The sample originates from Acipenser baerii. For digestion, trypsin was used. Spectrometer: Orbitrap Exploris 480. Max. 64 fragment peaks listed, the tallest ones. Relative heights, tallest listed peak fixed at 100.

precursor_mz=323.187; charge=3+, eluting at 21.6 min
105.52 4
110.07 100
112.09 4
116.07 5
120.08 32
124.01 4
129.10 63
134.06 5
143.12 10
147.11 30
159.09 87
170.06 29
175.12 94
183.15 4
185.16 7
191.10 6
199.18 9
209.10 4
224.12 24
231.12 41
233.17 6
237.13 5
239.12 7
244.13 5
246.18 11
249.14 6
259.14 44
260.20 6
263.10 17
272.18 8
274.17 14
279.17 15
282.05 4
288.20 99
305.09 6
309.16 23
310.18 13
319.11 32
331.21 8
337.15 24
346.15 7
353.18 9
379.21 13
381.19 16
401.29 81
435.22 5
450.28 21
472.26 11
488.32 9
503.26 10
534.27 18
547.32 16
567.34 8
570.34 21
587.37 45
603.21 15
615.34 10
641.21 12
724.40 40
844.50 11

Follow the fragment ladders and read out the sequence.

Taking the precursor at m/z 323.187 with its charge of 3+, we get a neutral mass of 966.539 Da.

y series read C-terminus first; origin at water plus a proton (19.018):
y1 175.12: +156.10 = R
y2 288.20: +113.08 = L/I
y3 401.29: +113.09 = L/I
y4 587.37: +186.08 = W
The last y ion falls 380.18 short of MH+, which corresponds to residues left unassigned

b ladder, starting at 1.007 for a proton, read from the N-terminus:
b2 244.13: +243.12 = possibly D + K, or R + S
b3 381.19: +137.06 = H

What the steps support is [gap 243.12]HWLLR; they leave the rest open. Leu and Ile weigh the same, so both are written L.

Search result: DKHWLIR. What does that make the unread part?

Gap 243.12 -> DK (243.122)
Calculated mass 966.540 Da; observed 966.539 Da.

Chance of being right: 95%
Interpreted peaks: immonium H 110.07, immonium R-NH3 112.09, immonium W 159.09, y(1) 175.12, b(3)^2 191.10, b(2) 244.13, y(2) 288.20, b(3) 381.19, y(3) 401.29, y(4)-NH3 570.34, y(4) 587.37